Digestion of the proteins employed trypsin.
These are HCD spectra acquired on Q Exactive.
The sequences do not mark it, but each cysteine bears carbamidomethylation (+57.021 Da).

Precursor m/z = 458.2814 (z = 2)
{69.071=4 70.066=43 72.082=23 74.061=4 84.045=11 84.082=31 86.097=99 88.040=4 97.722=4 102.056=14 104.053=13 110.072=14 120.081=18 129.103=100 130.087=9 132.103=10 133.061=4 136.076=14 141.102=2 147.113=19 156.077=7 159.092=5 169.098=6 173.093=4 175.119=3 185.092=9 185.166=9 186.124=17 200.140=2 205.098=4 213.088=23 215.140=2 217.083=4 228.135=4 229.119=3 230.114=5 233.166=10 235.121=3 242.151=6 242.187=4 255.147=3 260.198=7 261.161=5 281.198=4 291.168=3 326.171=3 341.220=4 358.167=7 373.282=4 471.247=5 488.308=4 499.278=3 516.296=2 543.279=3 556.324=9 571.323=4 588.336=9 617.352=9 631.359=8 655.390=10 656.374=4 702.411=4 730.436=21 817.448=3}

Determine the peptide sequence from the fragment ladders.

Given a precursor m/z of 458.2814 and a charge of 2+, the neutral mass equals 914.548 Da.

With water plus a proton (19.018) as the starting point, the y ladder from the C-terminus reads:
y1 147.113: +128.095 = K
y2 260.198: +113.085 = L/I
y3 373.282: +113.084 = L/I
y4 488.308: +115.026 = D
y5 617.352: +129.044 = E
y6 730.436: +113.084 = L/I
Between the last y ion and the whole peptide (MH+): 185.12 = perhaps G + K (order unknown)

The b ions, taken from the N-terminus, build up from a proton (1.007):
b2 186.124: +185.117 = perhaps G + K (order unknown)
b 543.279: +357.155 = an unread stretch
MH+ minus water minus the last b ion: 354.27 = an unread stretch

These steps get as far as [185.117 Da]LEDLLK, leaving the gaps open. Each L may be isoleucine.

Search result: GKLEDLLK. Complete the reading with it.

- GK: calculated 185.116, observed 185.117
Calculated mass 914.544 Da; observed 914.548 Da.

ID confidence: 0.99
Marked peaks: {"84.045": "E-H2O immonium", "84.082": "K-NH3 immonium", "86.097": "L/I immonium", "88.040": "D immonium", "102.056": "E immonium", "129.103": "y1-H2O", "130.087": "y1-NH3", "147.113": "y1", "169.098": "b2-NH3", "186.124": "b2", "242.187": "y2-H2O", "260.198": "y2", "281.198": "b3-H2O", "373.282": "y3", "471.247": "internal LEDL", "488.308": "y4", "543.279": "b5", "617.352": "y5", "730.436": "y6"}